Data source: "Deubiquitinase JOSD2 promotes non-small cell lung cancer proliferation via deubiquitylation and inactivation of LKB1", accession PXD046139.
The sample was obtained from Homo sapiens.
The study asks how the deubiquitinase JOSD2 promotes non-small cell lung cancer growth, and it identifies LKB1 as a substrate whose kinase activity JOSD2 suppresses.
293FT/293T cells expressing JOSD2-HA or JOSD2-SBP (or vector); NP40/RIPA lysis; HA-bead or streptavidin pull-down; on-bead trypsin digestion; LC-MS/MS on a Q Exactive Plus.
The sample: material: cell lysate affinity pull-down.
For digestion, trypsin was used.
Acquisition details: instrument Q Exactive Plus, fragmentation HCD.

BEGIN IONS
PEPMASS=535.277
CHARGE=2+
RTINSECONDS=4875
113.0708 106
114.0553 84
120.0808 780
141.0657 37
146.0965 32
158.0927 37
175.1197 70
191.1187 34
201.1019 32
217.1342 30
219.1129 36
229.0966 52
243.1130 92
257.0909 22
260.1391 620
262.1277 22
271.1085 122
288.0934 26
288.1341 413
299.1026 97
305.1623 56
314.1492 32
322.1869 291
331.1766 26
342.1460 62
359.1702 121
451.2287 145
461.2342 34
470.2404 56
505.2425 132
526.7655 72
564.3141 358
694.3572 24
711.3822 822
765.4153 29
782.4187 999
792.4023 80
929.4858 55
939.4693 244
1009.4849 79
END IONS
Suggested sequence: (+26.02)-NFAFLEFR (confidence 75%)
Explained peaks:
ion	m/z
y1	175.1197
y2	322.1869
y3	451.2287
y4	564.3141
y5	711.3822
y6	782.4187
y7	929.4858
b1	141.0657
b2	288.1341
b3	359.1702
y1-NH3	158.0927
y2-NH3	305.1623
y5-NH3	694.3572
b2-NH3	271.1085
b3-NH3	342.1460
a1	113.0708
a2	260.1391
a3	331.1766
prec-NH3^2	526.7655
FA-CO internal	191.1187
FA internal	219.1129
immonium F	120.0808